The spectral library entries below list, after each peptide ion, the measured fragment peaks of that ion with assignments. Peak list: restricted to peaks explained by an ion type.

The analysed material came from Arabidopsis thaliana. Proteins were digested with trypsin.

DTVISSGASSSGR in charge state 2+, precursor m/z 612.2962
175.118/5 y1
189.085/6 a2
199.071/12 b2-H2O
201.123/4 TV internal
217.081/12 b2
298.139/42 b3-H2O
316.149/18 b3
429.231/4 b4
493.236/8 y5
564.275/4 y6
621.294/23 y7
708.326/31 y8
777.347/6 y9-H2O
795.357/100 y9
890.437/3 y10-H2O
908.441/48 y10
1007.506/7 y11
Conf.: 0.99

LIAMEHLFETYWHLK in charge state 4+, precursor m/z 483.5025
159.091/19 imm(W)
199.179/100 a2
223.154/16 HL-CO internal
227.174/18 b2
233.163/22 LF-CO internal
251.148/34 HL internal
260.195/20 y2
261.158/10 LF internal
324.143/31 WH internal
380.189/14 EHL internal
397.253/47 y3
398.146/20 MEH internal
437.226/16 WHL internal
469.183/25 AMEH internal
487.205/16 YWH internal
583.336/62 y4
687.353/25 y10^2
742.863/15 y11-H2O^2
746.394/42 y5
751.871/16 y11^2
817.388/24 y12^2
847.440/44 y6
852.908/27 y13^2
976.476/33 y7
1123.550/49 y8
1236.631/27 y9
Conf.: 0.99

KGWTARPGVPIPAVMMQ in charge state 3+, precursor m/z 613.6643
147.076/55 y1
169.099/17 b2-NH3
254.149/4 PGV internal
261.091/4 y2-NH3
268.164/18 PAV internal
278.117/19 y2
525.797/6 b10^2
582.336/32 b11^2
630.861/5 b12^2
666.383/83 b13^2
707.410/4 b14-NH3^2
715.918/100 b14^2
781.436/33 b15^2
953.536/9 b9
1135.668/7 a11
1163.666/28 b11
Conf.: 0.99

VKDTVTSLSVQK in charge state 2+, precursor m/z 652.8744
147.113/5 y1
228.171/12 b2
257.161/6 y2-H2O
275.171/11 y2
343.198/8 b3
444.242/8 b4
461.271/12 y4
603.342/36 y11^2
762.438/36 y7
861.499/14 y8
962.553/20 y9
1077.576/100 y10
Conf.: 0.99